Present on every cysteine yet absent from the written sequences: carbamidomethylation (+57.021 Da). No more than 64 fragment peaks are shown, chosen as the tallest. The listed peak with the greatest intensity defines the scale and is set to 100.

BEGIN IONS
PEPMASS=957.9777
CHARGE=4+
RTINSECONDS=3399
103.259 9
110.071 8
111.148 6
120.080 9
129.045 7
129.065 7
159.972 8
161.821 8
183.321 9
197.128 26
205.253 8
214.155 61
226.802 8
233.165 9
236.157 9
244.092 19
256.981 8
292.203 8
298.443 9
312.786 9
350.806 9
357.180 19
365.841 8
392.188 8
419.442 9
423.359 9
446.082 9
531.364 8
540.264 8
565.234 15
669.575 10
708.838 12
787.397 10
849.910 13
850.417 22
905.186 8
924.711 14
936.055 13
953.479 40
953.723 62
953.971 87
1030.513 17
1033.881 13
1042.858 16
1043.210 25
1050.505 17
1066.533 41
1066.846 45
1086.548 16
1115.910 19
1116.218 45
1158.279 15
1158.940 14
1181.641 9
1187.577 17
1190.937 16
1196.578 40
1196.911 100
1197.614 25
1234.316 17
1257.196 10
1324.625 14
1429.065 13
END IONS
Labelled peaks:
- y31(3+)+i, 1196.911
- parent-NH3(4+)+i, 953.971
- parent-NH3(4+), 953.723
- a2, 214.155
- y28(3+), 1066.533
- y31(3+), 1196.578
- parent-H2O(4+), 953.479
- y15(2+)+i, 850.417
- b3, 357.180
- y9, 1050.505
- y19(2+), 1086.548
- y27(3+), 1042.858
- y4, 565.234
- y11, 1324.625
- y15(2+), 849.910
- imm F, 120.080
- imm H, 110.071
Candidates:
1. QIDQFANEVERLDVLFNVAGFVHHGTVLDCEEK	0.60
Precursor neutral mass: 3827.882 Da

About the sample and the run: Sample source (organism): Homo sapiens. Proteolysis: trypsin. Fragmentation by HCD.